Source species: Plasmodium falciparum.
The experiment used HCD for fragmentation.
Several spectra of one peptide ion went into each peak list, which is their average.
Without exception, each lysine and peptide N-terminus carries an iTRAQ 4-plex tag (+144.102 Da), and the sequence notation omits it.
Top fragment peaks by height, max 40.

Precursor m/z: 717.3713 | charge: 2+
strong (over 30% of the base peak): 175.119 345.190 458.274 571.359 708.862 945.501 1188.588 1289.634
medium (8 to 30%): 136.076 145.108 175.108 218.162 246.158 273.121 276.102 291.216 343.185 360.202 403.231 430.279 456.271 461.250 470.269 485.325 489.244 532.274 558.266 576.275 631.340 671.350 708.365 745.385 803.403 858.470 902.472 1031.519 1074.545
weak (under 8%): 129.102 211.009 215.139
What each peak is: 175.119: y1 | 403.231: y3 | 532.274: y4 | 631.340: y5 | 745.385: y6 | 858.470: y7 | 945.501: y8 | 1074.545: y9 | 1188.588: y10 | 246.158: b1 | 360.202: b2 | 489.244: b3 | 576.275: b4 | 803.403: b6 | 902.472: b7 | 1031.519: b8 | 273.121: y2-NH3 | 558.266: b4-H2O | 671.350: b5-H2O | 218.162: a1 | 461.250: a3 | 708.365: precursor-H2O(2+) | 708.862: precursor-NH3(2+) | 145.108: whole tag
Putative peptide: TNESLNVEIDR
Match confidence: 99%
PTMs: only the fixed ones
Calculated monoisotopic mass: 1432.7280 Da
Cleavages seen: 9 of 10